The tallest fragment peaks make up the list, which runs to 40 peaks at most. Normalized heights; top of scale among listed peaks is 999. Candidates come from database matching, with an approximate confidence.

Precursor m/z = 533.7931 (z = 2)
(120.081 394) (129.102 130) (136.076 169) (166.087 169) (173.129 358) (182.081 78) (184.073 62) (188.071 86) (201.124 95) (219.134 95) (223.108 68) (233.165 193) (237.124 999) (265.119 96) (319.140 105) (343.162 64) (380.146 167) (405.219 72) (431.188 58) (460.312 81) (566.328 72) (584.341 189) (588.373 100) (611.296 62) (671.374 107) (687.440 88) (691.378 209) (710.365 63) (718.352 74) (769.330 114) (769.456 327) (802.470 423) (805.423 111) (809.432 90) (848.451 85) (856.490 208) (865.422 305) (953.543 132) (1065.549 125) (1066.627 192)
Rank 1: TYDVQKLSL
Chance of being right: 99%
Chemical formula: C48H79N11O16
Error: +1.0 ppm
Bonds covered: 5 of 8
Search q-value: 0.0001
Protein: WD repeat-containing protein 36 (WDR36, Q8NI36)
Protein positions: 52-60
Organism: Homo sapiens
Neutral mass: 1065.572 Da
Explained peaks:
(120.081 394)[unknown] (129.102 130)[unknown] (136.076 169)[immonium Y] (166.087 169)[unknown] (173.129 358)[unknown] (182.081 78)[unknown] (184.073 62)[unknown] (188.071 86)[unknown] (201.124 95)[y2-H2O+] (219.134 95)[y2+] (223.108 68)[unknown] (233.165 193)[unknown] (237.124 999)[a2+] (265.119 96)[b2+] (319.140 105)[unknown] (343.162 64)[internal DVQ] (380.146 167)[b3+] (405.219 72)[unknown] (431.188 58)[unknown] (460.312 81)[y4+] (566.328 72)[unknown] (584.341 189)[unknown] (588.373 100)[y5+] (611.296 62)[unknown] (671.374 107)[unknown] (687.440 88)[y6+] (691.378 209)[unknown] (710.365 63)[unknown] (718.352 74)[unknown] (769.330 114)[unknown] (769.456 327)[unknown] (802.470 423)[y7+] (805.423 111)[unknown] (809.432 90)[unknown] (848.451 85)[b7+] (856.490 208)[unknown] (865.422 305)[unknown] (953.543 132)[unknown] (1065.549 125)[unknown] (1066.627 192)[unknown]

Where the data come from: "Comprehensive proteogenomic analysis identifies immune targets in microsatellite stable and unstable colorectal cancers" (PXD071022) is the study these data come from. The sample comes from Homo sapiens. Sample details: material: primary tumor tissue (sigmoid colon); clinical group: colon adenocarcinoma; extract: HLA class I peptides (W6/32 immunoprecipitation). The experiment did not involve protease digestion of the sample. These spectra were measured on Orbitrap Ascend.